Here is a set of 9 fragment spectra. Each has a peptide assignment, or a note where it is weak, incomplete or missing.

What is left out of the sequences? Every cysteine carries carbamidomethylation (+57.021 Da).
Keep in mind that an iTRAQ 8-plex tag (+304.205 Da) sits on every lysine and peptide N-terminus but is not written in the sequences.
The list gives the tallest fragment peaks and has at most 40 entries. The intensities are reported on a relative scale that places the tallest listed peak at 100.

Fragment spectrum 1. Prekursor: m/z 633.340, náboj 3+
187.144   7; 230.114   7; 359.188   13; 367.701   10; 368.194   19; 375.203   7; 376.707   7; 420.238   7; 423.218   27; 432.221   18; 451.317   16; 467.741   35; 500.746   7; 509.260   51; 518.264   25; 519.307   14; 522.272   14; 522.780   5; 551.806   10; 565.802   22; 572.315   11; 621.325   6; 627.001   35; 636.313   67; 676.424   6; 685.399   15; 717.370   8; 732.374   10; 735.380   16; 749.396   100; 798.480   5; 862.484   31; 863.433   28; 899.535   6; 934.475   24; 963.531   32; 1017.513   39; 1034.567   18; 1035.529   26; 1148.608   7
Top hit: DVDTQATILNSM(ox)LR via the M+1 peak
Probability correct: 0.99
Explained peaks:
187.144   7 "?"; 230.114   7 "TQ internal"; 359.188   13 "?"; 367.701   10 "?"; 368.194   19 "?"; 375.203   7 "y6(2+)"; 376.707   7 "?"; 420.238   7 "b1"; 423.218   27 "?"; 432.221   18 "?"; 451.317   16 "?"; 467.741   35 "?"; 500.746   7 "?"; 509.260   51 "?"; 518.264   25 "?"; 519.307   14 "b2"; 522.272   14 "y4"; 522.780   5 "?"; 551.806   10 "?"; 565.802   22 "?"; 572.315   11 "y5-64"; 621.325   6 "?"; 627.001   35 "prec-18(3+)"; 636.313   67 "y5"; 676.424   6 "?"; 685.399   15 "y6-64"; 717.370   8 "b4-18"; 732.374   10 "y6-17"; 735.380   16 "b4"; 749.396   100 "y6"; 798.480   5 "y7-64"; 862.484   31 "y7"; 863.433   28 "b5"; 899.535   6 "y8-64"; 934.475   24 "b6"; 963.531   32 "y8"; 1017.513   39 "b7-18"; 1034.567   18 "y9"; 1035.529   26 "b7"; 1148.608   7 "b8"

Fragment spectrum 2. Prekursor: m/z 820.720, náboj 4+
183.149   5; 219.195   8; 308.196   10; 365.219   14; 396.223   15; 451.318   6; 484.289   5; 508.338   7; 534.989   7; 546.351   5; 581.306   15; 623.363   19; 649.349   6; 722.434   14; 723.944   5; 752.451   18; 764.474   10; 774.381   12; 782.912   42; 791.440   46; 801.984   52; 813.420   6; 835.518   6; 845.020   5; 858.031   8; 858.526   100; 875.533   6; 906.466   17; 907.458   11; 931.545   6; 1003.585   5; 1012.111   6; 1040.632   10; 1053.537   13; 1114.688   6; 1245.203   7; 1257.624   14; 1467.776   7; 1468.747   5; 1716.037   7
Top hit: AVAPEKEIGVLPPIGFFDPLGFTTR
Probability correct: 0.99
Explained peaks:
183.149   5 "?"; 219.195   8 "?"; 308.196   10 "LPP internal"; 365.219   14 "PPIG internal"; 396.223   15 "y7(2+)"; 451.318   6 "?"; 484.289   5 "?"; 508.338   7 "?"; 534.989   7 "?"; 546.351   5 "b3"; 581.306   15 "y5"; 623.363   19 "?"; 649.349   6 "?"; 722.434   14 "?"; 723.944   5 "b8(2+)"; 752.451   18 "b9(2+)"; 764.474   10 "?"; 774.381   12 "?"; 782.912   42 "y14(2+)"; 791.440   46 "y7"; 801.984   52 "b10(2+)"; 813.420   6 "?"; 835.518   6 "?"; 845.020   5 "?"; 858.031   8 "?"; 858.526   100 "b11(2+)"; 875.533   6 "?"; 906.466   17 "y8"; 907.458   11 "?"; 931.545   6 "?"; 1003.585   5 "?"; 1012.111   6 "b14(2+)"; 1040.632   10 "b15(2+)"; 1053.537   13 "y9"; 1114.688   6 "?"; 1245.203   7 "b18(2+)"; 1257.624   14 "y11"; 1467.776   7 "y13"; 1468.747   5 "?"; 1716.037   7 "b11"

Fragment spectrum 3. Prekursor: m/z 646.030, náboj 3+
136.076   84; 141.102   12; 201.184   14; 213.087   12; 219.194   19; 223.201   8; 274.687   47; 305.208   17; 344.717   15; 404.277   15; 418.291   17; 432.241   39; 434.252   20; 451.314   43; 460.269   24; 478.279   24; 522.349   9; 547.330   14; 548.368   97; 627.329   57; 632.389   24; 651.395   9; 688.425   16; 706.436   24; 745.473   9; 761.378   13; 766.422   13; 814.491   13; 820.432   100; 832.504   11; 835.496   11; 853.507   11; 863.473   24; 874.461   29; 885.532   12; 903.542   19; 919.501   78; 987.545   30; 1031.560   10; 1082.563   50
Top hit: ELTGDVYFGTPK via the M+1 peak
Probability correct: 0.99
Explained peaks:
136.076   84 "imm(Y)"; 141.102   12 "?"; 201.184   14 "?"; 213.087   12 "?"; 219.194   19 "?"; 223.201   8 "?"; 274.687   47 "y2(2+)"; 305.208   17 "?"; 344.717   15 "y4-18(2+)"; 404.277   15 "?"; 418.291   17 "?"; 432.241   39 "?"; 434.252   20 "b1"; 451.314   43 "y1"; 460.269   24 "?"; 478.279   24 "?"; 522.349   9 "?"; 547.330   14 "b2"; 548.368   97 "y2"; 627.329   57 "?"; 632.389   24 "y3-17"; 651.395   9 "?"; 688.425   16 "y4-18"; 706.436   24 "y4"; 745.473   9 "?"; 761.378   13 "?"; 766.422   13 "?"; 814.491   13 "?"; 820.432   100 "b5"; 832.504   11 "?"; 835.496   11 "y5-18"; 853.507   11 "y5"; 863.473   24 "?"; 874.461   29 "?"; 885.532   12 "?"; 903.542   19 "?"; 919.501   78 "b6"; 987.545   30 "?"; 1031.560   10 "?"; 1082.563   50 "b7"

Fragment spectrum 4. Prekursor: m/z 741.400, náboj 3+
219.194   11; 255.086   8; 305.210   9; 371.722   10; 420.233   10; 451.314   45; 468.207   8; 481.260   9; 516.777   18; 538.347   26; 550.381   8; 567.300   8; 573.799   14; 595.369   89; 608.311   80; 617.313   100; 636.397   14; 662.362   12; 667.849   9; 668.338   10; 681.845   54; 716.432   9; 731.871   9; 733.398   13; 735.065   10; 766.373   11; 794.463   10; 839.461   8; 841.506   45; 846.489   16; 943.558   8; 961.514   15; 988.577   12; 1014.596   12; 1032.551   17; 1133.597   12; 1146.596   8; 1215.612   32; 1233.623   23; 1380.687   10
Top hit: EEVALDANSFVFGSK via the M+1 peak
Probability correct: 0.99
Explained peaks:
219.194   11 "?"; 255.086   8 "?"; 305.210   9 "intact tag"; 371.722   10 "y4(2+)"; 420.233   10 "?"; 451.314   45 "y1"; 468.207   8 "?"; 481.260   9 "?"; 516.777   18 "?"; 538.347   26 "y2"; 550.381   8 "?"; 567.300   8 "?"; 573.799   14 "?"; 595.369   89 "y3"; 608.311   80 "?"; 617.313   100 "?"; 636.397   14 "?"; 662.362   12 "b3"; 667.849   9 "?"; 668.338   10 "?"; 681.845   54 "?"; 716.432   9 "?"; 731.871   9 "?"; 733.398   13 "b4"; 735.065   10 "prec-18(3+)"; 766.373   11 "?"; 794.463   10 "?"; 839.461   8 "?"; 841.506   45 "y5"; 846.489   16 "b5"; 943.558   8 "?"; 961.514   15 "b6"; 988.577   12 "y6"; 1014.596   12 "?"; 1032.551   17 "b7"; 1133.597   12 "?"; 1146.596   8 "b8"; 1215.612   32 "b9-18"; 1233.623   23 "b9"; 1380.687   10 "b10"

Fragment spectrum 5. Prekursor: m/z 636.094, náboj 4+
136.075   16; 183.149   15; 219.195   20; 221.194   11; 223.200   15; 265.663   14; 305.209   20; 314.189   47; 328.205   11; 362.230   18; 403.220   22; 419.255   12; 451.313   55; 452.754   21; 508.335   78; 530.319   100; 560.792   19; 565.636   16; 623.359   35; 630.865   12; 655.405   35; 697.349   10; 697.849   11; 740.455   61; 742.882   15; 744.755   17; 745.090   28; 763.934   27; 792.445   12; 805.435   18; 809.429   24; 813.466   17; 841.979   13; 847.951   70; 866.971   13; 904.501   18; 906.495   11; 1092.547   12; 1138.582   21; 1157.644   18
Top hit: GPAPLPLALAH(ox)CDVGEDGK
Probability correct: 0.30
Explained peaks:
136.075   16 "?"; 183.149   15 "?"; 219.195   20 "?"; 221.194   11 "?"; 223.200   15 "?"; 265.663   14 "?"; 305.209   20 "intact tag"; 314.189   47 "?"; 328.205   11 "?"; 362.230   18 "b1"; 403.220   22 "?"; 419.255   12 "?"; 451.313   55 "y1"; 452.754   21 "?"; 508.335   78 "y2"; 530.319   100 "b3"; 560.792   19 "?"; 565.636   16 "?"; 623.359   35 "y3"; 630.865   12 "?"; 655.405   35 "?"; 697.349   10 "?"; 697.849   11 "?"; 740.455   61 "b5"; 742.882   15 "?"; 744.755   17 "?"; 745.090   28 "?"; 763.934   27 "?"; 792.445   12 "?"; 805.435   18 "?"; 809.429   24 "y5"; 813.466   17 "?"; 841.979   13 "?"; 847.951   70 "?"; 866.971   13 "b14(2+)"; 904.501   18 "?"; 906.495   11 "?"; 1092.547   12 "?"; 1138.582   21 "?"; 1157.644   18 "?"

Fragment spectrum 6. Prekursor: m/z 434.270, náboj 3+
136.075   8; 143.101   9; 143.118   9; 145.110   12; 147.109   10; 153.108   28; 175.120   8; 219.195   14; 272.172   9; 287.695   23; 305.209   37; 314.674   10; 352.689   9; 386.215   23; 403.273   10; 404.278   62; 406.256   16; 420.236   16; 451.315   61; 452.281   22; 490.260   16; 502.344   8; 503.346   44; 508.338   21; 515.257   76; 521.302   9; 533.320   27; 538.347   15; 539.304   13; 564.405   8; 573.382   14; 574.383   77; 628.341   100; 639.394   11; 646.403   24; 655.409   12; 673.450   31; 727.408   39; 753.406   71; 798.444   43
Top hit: VVAVIQ(deam)NPR
Probability correct: 0.99
Explained peaks:
136.075   8 "?"; 143.101   9 "?"; 143.118   9 "?"; 145.110   12 "?"; 147.109   10 "?"; 153.108   28 "?"; 175.120   8 "y1"; 219.195   14 "?"; 272.172   9 "y2"; 287.695   23 "?"; 305.209   37 "?"; 314.674   10 "y5(2+)"; 352.689   9 "?"; 386.215   23 "y3"; 403.273   10 "?"; 404.278   62 "b1"; 406.256   16 "?"; 420.236   16 "?"; 451.315   61 "?"; 452.281   22 "?"; 490.260   16 "?"; 502.344   8 "?"; 503.346   44 "b2"; 508.338   21 "?"; 515.257   76 "y4"; 521.302   9 "?"; 533.320   27 "?"; 538.347   15 "?"; 539.304   13 "?"; 564.405   8 "?"; 573.382   14 "?"; 574.383   77 "b3"; 628.341   100 "y5"; 639.394   11 "?"; 646.403   24 "?"; 655.409   12 "?"; 673.450   31 "b4"; 727.408   39 "y6"; 753.406   71 "?"; 798.444   43 "y7"

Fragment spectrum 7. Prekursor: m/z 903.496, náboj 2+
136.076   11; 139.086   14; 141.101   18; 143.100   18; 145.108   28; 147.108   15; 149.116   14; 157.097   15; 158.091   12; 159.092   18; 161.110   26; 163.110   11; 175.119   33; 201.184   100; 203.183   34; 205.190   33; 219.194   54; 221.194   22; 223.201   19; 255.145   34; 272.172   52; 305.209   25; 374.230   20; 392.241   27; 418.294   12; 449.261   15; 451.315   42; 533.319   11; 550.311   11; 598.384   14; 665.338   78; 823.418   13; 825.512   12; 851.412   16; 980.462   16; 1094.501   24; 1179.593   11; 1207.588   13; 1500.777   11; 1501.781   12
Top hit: SGTDWEGGLFK via the M+1 peak
Probability correct: 0.99
Explained peaks:
136.076   11 "?"; 139.086   14 "?"; 141.101   18 "?"; 143.100   18 "?"; 145.108   28 "?"; 147.108   15 "?"; 149.116   14 "?"; 157.097   15 "?"; 158.091   12 "?"; 159.092   18 "imm(W)"; 161.110   26 "?"; 163.110   11 "?"; 175.119   33 "?"; 201.184   100 "?"; 203.183   34 "?"; 205.190   33 "?"; 219.194   54 "?"; 221.194   22 "?"; 223.201   19 "?"; 255.145   34 "?"; 272.172   52 "?"; 305.209   25 "intact tag"; 374.230   20 "?"; 392.241   27 "b1"; 418.294   12 "?"; 449.261   15 "b2"; 451.315   42 "y1"; 533.319   11 "?"; 550.311   11 "b3"; 598.384   14 "y2"; 665.338   78 "b4"; 823.418   13 "a5"; 825.512   12 "y5"; 851.412   16 "b5"; 980.462   16 "b6"; 1094.501   24 "b8"; 1179.593   11 "a9"; 1207.588   13 "b9"; 1500.777   11 "?"; 1501.781   12 "?"

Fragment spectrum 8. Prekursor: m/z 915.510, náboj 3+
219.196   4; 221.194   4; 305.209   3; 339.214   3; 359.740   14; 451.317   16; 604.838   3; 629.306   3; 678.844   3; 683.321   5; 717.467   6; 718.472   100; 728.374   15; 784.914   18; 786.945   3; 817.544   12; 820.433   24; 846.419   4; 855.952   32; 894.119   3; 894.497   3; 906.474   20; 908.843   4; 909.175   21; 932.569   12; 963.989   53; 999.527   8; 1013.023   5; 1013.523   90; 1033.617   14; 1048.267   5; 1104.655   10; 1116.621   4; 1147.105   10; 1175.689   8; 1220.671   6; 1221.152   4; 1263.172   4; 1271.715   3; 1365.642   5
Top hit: EEFREFDVVIAATDVPGIK via the M+1 peak
Probability correct: 0.99
Explained peaks:
219.196   4 "?"; 221.194   4 "?"; 305.209   3 "?"; 339.214   3 "?"; 359.740   14 "y4(2+)"; 451.317   16 "y1"; 604.838   3 "?"; 629.306   3 "b7(2+)"; 678.844   3 "b8(2+)"; 683.321   5 "?"; 717.467   6 "?"; 718.472   100 "y4"; 728.374   15 "b9(2+)"; 784.914   18 "b10(2+)"; 786.945   3 "?"; 817.544   12 "y5"; 820.433   24 "b11(2+)"; 846.419   4 "?"; 855.952   32 "b12(2+)"; 894.119   3 "?"; 894.497   3 "?"; 906.474   20 "b13(2+)"; 908.843   4 "?"; 909.175   21 "prec-18(3+)"; 932.569   12 "y6"; 963.989   53 "b14(2+)"; 999.527   8 "?"; 1013.023   5 "?"; 1013.523   90 "b15(2+)"; 1033.617   14 "y7"; 1048.267   5 "?"; 1104.655   10 "y8"; 1116.621   4 "?"; 1147.105   10 "b18(2+)"; 1175.689   8 "y9"; 1220.671   6 "?"; 1221.152   4 "?"; 1263.172   4 "?"; 1271.715   3 "?"; 1365.642   5 "?"

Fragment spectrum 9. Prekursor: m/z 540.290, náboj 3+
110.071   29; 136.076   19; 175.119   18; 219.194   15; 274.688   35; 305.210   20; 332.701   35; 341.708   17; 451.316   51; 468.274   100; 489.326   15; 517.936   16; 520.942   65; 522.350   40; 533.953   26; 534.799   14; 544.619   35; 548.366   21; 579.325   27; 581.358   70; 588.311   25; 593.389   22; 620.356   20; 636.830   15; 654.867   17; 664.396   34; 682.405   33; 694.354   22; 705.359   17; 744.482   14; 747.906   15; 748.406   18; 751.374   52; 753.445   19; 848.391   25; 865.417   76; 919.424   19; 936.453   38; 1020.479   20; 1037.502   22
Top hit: YITANGDYQLR via the M+1 peak
Probability correct: 0.99
Explained peaks:
110.071   29 "?"; 136.076   19 "imm(Y)"; 175.119   18 "y1"; 219.194   15 "?"; 274.688   35 "?"; 305.210   20 "intact tag"; 332.701   35 "?"; 341.708   17 "?"; 451.316   51 "?"; 468.274   100 "b1"; 489.326   15 "?"; 517.936   16 "?"; 520.942   65 "?"; 522.350   40 "?"; 533.953   26 "prec-18(3+)"; 534.799   14 "?"; 544.619   35 "?"; 548.366   21 "?"; 579.325   27 "y4"; 581.358   70 "b2"; 588.311   25 "?"; 593.389   22 "?"; 620.356   20 "?"; 636.830   15 "?"; 654.867   17 "?"; 664.396   34 "b3-18"; 682.405   33 "b3"; 694.354   22 "y5"; 705.359   17 "?"; 744.482   14 "?"; 747.906   15 "?"; 748.406   18 "?"; 751.374   52 "y6"; 753.445   19 "b4"; 848.391   25 "y7-17"; 865.417   76 "y7"; 919.424   19 "y8-17"; 936.453   38 "y8"; 1020.479   20 "y9-17"; 1037.502   22 "y9"

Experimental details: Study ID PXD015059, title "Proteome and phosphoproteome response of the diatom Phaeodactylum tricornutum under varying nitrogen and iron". This one is from Phaeodactylum tricornutum. Proteins were cut into peptides with trypsin. The experiment used LTQ Orbitrap Velos as its mass spectrometer.